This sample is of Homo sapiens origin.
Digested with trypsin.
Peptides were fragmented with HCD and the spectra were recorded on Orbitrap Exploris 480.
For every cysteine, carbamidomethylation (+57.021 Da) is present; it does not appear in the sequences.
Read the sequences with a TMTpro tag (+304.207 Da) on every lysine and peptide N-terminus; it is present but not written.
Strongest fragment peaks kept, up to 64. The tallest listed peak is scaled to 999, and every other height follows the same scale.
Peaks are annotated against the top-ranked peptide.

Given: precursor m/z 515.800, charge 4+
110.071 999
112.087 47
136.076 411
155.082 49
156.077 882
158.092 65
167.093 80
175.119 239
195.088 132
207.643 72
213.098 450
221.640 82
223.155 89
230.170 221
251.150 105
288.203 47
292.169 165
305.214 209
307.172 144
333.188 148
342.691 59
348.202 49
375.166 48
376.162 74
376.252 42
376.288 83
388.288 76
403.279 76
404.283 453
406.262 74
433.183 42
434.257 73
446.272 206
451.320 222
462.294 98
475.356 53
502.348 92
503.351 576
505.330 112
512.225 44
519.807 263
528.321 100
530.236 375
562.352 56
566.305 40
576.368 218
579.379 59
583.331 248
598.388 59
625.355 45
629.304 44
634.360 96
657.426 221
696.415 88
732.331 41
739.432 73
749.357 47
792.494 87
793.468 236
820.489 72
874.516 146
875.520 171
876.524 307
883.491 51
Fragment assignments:
- 110.071: Imm-H
- 112.087: Imm-R-NH3
- 158.092: y1-NH3
- 175.119: y1
- 292.169: y5^2
- 305.214: intact tag
- 333.188: y3
- 348.202: internal PLH
- 376.252: b1
- 446.272: y4
- 462.294: b3^2
- 519.807: b4^2
- 566.305: y5-NH3
- 583.331: y5
- 625.355: b6-H2O^2
- 634.360: b6^2
- 696.415: y6
- 739.432: b8^2
- 793.468: y7
Sequence: AKDDQTPLHISAR
Posterior probability: 99%
Other contenders: none
Formula: C77[13C]14H152N22[15N]4O27 | Theoretical neutral mass: 2059.1671 Da | Matched intensity: 32% | Backbone bonds with an ion: 9 of 12 | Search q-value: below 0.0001 | From protein: Ankyrin-3 (ANK3, Q12955) | Position in protein: 496-508 | Organism: Homo sapiens | Precursor neutral mass: 2059.171 Da | Order not fixed by the main ion series: K2-D3, Q5-T6, S11-A12